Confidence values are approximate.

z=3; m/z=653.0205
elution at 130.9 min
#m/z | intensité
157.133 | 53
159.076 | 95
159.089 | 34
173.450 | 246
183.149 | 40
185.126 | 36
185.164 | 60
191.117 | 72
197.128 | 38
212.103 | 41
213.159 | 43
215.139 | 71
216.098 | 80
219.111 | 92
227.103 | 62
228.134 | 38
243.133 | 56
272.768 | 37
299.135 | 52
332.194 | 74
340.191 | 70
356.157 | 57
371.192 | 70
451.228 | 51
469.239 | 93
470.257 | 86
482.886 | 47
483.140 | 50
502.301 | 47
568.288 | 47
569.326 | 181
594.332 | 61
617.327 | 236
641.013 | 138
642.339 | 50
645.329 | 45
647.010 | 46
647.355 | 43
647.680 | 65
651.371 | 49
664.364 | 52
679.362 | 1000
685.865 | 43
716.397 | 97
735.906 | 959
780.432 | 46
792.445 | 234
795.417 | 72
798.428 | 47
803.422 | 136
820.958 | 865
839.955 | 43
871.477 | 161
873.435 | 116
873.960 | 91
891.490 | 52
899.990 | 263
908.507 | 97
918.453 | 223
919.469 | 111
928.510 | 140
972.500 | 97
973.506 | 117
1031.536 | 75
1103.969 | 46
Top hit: TGGTGLLGNLVSALEENRR, fairly high, 90%
Matched intensity: 56%
Bonds covered: 7 of 18
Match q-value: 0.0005
Neutral mass: 1956.040 Da
Residues the ladder does not order: G8-R19
Fragment ions:
ion	m/z
y12 2+	679.362
y13 2+	735.906
y15 2+	820.958
y17 2+	899.990
y14 2+	792.445
y16 2+	871.477
y18 2+	928.510
b2	159.076
b6-H2O	469.239
b3	216.098
int LE-CO	215.139
int LV-CO	185.164
b5-H2O	356.157
int LE	243.133
int AL-CO	157.133
b4-H2O	299.135
y11-NH3 2+	642.339
y6-H2O	798.428
parent-H2O 3+	647.010
int LV	213.159
int NL	228.134
int AL	185.126

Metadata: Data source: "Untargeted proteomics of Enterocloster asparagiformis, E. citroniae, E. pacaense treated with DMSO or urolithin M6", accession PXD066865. Sample conditions: material: cell lysate; treatment: vehicle (DMSO); time: 4 h. The digesting enzyme was trypsin. The measurements were made on Orbitrap Fusion.